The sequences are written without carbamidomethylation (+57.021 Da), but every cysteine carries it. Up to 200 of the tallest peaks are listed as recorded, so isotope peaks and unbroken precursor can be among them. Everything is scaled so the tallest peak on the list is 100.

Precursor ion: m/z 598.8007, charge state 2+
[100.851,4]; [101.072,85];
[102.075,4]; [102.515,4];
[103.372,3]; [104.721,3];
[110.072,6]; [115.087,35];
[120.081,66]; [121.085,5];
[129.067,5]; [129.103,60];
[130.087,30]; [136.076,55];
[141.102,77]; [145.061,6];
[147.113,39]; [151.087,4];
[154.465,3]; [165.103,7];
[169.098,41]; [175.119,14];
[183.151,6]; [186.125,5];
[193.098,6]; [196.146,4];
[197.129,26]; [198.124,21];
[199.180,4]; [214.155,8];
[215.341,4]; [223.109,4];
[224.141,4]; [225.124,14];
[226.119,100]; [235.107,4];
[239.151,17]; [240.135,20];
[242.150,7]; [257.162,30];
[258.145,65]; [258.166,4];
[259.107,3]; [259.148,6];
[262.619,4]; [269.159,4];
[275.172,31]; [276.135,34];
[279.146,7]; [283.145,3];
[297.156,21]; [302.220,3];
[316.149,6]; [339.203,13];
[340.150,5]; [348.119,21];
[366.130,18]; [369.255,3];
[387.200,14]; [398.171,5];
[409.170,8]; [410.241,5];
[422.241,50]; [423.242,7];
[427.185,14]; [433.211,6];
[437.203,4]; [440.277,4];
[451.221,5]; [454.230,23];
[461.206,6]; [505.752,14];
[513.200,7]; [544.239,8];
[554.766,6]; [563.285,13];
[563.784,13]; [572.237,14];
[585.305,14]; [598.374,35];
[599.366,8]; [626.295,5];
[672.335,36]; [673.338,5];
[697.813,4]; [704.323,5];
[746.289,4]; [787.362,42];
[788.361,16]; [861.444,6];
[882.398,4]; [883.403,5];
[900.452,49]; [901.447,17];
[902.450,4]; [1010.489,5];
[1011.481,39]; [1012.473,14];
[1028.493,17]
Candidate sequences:
* APQLDSYFQK, probability 99%
Chemical formula: C55H81N13O17; Theoretical neutral mass: 1195.5873 Da; Error: -0.4 ppm; Share of listed intensity explained: 74%; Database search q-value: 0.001; Protein match: Glutamate carboxypeptidase (NCU07153, Q1K5Y1); Cleavage: one end was not made by the enzyme
Identified fragments: 101.072 is imm Q | 102.075 is imm Q isotope | 120.081 is imm F | 121.085 is imm F isotope | 129.103 is y1-H2O | 130.087 is y1-NH3 | 136.076 is imm Y | 141.102 is a2 | 147.113 is y1 | 151.087 is b2-H2O | 169.098 is b2 | 198.124 is int PQ-CO | 214.155 is int QL-CO | 226.119 is int PQ | 242.150 is int QL | 257.162 is y2-H2O | 258.145 is y2-NH3 | 258.166 is y2-H2O isotope | 259.148 is y2-NH3 isotope | 269.159 is a3 | 275.172 is y2 | 276.135 is int FQ | 279.146 is b3-H2O | 297.156 is b3 | 316.149 is int LDS | 339.203 is int PQL | 348.119 is int DSY-H2O | 366.130 is int DSY | 398.171 is int SYF | 410.241 is b4 | 422.241 is y3 | 423.242 is y3 isotope | 454.230 is int PQLD | 505.752 is y8-H2O++ | 513.200 is int DSYF | 554.766 is y9-NH3++ | 563.285 is y9++ | 563.784 is y9++ isotope | 585.305 is y4 | 672.335 is y5 | 673.338 is y5 isotope | 704.323 is int PQLDSY | 787.362 is y6 | 788.361 is y6 isotope | 900.452 is y7 | 1010.489 is y8-H2O | 1011.481 is y8-NH3

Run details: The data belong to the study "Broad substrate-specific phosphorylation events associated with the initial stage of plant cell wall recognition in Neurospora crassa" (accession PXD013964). The sample was prepared from Neurospora crassa. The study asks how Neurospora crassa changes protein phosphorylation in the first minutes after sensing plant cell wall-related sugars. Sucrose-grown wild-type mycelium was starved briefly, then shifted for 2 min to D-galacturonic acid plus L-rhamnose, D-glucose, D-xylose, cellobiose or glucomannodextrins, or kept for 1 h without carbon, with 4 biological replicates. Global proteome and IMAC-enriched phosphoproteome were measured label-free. Sample details: strain: FGSC 2489; genotype: wild type; medium: Vogel's salts, pre-grown on 2% sucrose; treatment: cellobiose; dose: 0.5%; time: 2 minute. Digestion enzyme: trypsin. Instrument used: Q Exactive.